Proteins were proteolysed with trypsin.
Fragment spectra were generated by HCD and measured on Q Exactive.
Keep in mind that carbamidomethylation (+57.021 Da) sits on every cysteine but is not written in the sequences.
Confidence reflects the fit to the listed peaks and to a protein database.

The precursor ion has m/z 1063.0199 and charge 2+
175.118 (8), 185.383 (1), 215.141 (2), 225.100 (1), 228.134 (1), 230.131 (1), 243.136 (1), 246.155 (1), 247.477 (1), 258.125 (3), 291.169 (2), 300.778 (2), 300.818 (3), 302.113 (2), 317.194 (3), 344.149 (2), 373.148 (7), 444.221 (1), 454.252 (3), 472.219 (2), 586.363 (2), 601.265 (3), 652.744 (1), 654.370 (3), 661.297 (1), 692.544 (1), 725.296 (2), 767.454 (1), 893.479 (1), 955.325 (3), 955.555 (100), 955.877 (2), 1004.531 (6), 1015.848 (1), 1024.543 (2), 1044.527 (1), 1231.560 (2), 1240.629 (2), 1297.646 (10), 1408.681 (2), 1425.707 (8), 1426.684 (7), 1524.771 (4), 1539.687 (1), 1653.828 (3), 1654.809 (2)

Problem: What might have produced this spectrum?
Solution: AWDVEVQGSEQELSLHAAR
Certainty: 99%

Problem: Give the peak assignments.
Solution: 175.118 y1; 246.155 y2; 317.194 y3; 454.252 y4; 654.370 y6; 767.454 y7; 1024.543 y9; 1240.629 y11; 1297.646 y12; 1425.707 y13; 1524.771 y14; 1653.828 y15; 258.125 b2; 373.148 b3; 472.219 b4; 601.265 b5; 1408.681 y13-NH3; 230.131 a2; 444.221 a4

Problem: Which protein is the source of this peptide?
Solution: Aldehyde dehydrogenase family 16 member A1 (Aldh16a1, Q3T1L0), residues 774 to 792.

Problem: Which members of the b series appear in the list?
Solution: b2, b3, b4 and b5.

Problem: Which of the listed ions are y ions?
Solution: y1, y2, y3, y4, y6, y7, y9, y11, y12, y13, y14 and y15.